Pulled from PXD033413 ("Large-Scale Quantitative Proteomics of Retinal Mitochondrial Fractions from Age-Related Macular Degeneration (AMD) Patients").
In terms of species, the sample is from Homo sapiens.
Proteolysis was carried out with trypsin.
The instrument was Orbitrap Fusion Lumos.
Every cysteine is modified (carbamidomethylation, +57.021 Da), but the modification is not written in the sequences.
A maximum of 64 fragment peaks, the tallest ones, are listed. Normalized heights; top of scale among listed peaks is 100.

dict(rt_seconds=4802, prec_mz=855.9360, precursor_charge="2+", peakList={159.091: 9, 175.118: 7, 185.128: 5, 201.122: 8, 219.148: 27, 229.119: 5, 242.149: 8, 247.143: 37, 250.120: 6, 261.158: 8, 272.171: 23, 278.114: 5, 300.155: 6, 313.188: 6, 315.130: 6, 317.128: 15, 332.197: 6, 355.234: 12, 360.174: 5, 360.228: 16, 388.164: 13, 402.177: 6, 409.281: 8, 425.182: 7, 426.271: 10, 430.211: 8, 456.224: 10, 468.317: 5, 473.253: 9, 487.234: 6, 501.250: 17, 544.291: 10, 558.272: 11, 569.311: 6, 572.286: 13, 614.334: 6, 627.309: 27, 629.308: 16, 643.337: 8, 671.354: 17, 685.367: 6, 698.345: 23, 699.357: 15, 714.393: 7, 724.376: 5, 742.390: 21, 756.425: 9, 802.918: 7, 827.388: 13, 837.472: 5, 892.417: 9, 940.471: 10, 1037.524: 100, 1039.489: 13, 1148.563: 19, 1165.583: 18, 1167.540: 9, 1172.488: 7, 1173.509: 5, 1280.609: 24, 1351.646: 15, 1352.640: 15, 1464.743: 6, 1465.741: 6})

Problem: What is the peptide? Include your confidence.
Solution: VFLADQPIEAPEEPR - confident, 99%

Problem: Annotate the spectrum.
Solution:
y1 175.118
y2 272.171
y5 627.309
y6 698.345
y7 827.388
y8 940.471
y9 1037.524
y10 1165.583
y11 1280.609
y12 1351.646
b2 247.143
b3 360.228
y10-NH3 1148.563
a2 219.148
internal LA 185.128
internal FL 261.158
internal LAD 300.155
internal ADQ 315.130
internal FLA 332.197
y12 isotope 1352.640

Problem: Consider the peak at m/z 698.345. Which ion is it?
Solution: At m/z 698.345: y6, corresponding to the last 6 residues (APEEPR), charge 1+.

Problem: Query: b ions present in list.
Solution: b2 and b3.